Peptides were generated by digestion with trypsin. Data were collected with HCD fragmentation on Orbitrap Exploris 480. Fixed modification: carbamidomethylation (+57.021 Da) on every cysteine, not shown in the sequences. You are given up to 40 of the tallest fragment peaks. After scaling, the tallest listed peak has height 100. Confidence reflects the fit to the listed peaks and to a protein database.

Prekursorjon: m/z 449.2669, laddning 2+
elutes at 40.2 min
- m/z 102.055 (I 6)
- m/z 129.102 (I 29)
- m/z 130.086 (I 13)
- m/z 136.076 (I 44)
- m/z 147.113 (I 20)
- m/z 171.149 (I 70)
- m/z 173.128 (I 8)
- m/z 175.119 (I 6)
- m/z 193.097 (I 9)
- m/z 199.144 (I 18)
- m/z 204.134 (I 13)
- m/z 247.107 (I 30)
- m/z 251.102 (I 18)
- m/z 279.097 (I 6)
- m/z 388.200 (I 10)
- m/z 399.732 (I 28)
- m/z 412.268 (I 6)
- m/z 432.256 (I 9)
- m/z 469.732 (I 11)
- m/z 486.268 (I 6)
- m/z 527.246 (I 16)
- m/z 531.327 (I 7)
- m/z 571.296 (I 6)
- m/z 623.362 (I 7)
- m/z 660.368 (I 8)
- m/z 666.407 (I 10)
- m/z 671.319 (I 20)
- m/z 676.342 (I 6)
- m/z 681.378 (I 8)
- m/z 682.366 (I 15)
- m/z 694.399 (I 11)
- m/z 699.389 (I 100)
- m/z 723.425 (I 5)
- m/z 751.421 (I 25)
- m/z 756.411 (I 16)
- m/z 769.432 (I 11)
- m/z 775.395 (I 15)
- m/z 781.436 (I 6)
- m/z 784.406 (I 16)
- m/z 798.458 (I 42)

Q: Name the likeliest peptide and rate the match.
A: VVGRPNAGK (high)

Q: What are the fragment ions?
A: y1-H2O at 129.102; y1-NH3 at 130.086; y1 at 147.113; a2 at 171.149; b2 at 199.144; y2 at 204.134; y8^2+ at 399.732; b4 at 412.268; y5 at 486.268; b6 at 623.362; a7 at 666.407; y7-NH3 at 682.366; b7 at 694.399; y7 at 699.389; a8 at 723.425; b8 at 751.421; y8-NH3 at 781.436; y8 at 798.458